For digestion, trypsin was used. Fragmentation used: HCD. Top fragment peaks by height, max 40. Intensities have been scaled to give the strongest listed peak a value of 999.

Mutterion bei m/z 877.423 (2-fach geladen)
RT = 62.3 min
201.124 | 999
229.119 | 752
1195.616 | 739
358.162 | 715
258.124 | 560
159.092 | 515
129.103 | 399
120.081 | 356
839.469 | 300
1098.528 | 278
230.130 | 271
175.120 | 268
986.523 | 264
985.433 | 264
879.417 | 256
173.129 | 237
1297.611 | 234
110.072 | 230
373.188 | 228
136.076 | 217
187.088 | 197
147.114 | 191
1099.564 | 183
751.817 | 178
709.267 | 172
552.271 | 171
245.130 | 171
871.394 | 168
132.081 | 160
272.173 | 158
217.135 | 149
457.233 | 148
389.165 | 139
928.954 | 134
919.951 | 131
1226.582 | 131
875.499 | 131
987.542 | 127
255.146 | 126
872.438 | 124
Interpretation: DLEVAQLNSTMFEEK - firm
PTMs: none; Elemental formula: C75H120N18O28S; Calculated mass: 1752.8240 Da; Intensity explained: 43%; Bond coverage: 9 of 14; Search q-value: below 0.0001; Residues the ladder does not order: D1-L2, S9-M11, F12-E14
Marked peaks: imm F (120.081), y1-H2O (129.103), y1 (147.114), a2 (201.124), b2 (229.119), b3 (358.162), b4 (457.233), y4 (552.271), y7 (871.394), y8 (985.433), y9 (1098.528), y10 (1226.582), y11 (1297.611)